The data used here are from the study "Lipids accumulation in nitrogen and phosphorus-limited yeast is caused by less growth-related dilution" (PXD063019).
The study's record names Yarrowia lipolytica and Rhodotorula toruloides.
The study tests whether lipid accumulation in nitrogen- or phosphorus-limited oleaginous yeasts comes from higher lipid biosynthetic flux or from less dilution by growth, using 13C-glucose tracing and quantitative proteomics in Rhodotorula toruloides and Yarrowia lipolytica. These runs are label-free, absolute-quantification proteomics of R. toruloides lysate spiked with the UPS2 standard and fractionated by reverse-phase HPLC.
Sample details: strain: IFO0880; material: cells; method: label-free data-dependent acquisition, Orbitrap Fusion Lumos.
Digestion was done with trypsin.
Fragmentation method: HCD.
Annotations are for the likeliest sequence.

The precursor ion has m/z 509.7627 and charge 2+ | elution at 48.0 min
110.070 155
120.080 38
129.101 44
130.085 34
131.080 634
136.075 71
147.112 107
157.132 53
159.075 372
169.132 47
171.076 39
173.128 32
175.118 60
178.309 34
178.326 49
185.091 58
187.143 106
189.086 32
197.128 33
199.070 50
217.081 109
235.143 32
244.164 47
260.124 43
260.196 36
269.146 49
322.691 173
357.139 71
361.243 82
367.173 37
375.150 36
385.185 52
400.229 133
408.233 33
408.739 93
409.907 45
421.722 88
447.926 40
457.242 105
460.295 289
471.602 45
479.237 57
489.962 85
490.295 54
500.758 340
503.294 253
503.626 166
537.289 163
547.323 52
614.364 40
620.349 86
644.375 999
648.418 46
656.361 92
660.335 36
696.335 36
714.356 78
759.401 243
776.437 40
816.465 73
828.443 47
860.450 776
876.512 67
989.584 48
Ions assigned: 147.112 y1, 260.196 y2, 361.243 y3, 547.323 y4, 644.375 y5, 322.691 y5++, 759.401 y6, 860.450 y7, 159.075 b2, 260.124 b3, 375.150 b4, 129.101 y1-H2O, 130.085 y1-NH3, 421.722 y7-H2O++, 457.242 y8-H2O++, 357.139 b4-H2O, 131.080 a2, 500.758 precursor-H2O++, 189.086 int TD-CO, 199.070 int TD-H2O, 217.081 int TD, 367.173 int PWT-H2O, 385.185 int PWT
First choice: SATDPWTIK
Certainty: 99%
Mods: none
Elemental formula: C46H71N11O15
Mass error: -2.2 ppm
Bond coverage: 7 of 8
Measured neutral mass: 1017.511 Da
Order taken from the database: S1-A2